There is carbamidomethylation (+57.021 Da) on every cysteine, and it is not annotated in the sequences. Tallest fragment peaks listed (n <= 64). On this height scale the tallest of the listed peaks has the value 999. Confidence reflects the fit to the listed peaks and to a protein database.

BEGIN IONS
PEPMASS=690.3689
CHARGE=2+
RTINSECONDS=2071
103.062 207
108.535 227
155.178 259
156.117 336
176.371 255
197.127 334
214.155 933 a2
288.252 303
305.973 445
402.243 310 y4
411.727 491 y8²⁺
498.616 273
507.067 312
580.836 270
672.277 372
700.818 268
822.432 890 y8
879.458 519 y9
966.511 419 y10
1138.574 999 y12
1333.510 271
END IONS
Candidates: {"QIATSGPPPEGGLR": "90%"}
Modified residues: none
Formula: C59H98N18O20
Theoretical neutral mass: 1378.7205 Da
Precursor mass error: +2.0 ppm
Share of listed intensity explained: 52%
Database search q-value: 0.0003
Precursor neutral mass: 1378.723 Da
Stretches of unproven order: Q1-I2, A3-T4, P7-E10, G11-R14

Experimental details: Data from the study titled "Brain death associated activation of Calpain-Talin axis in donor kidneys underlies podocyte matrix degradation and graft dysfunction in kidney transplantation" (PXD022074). The analysed material came from Homo sapiens. Sample conditions: run type: fraction series; material: kidney cortex biopsy, pooled; fraction: gel slice 23. Enzyme used for proteolysis: trypsin. Instrument | Q Exactive HF.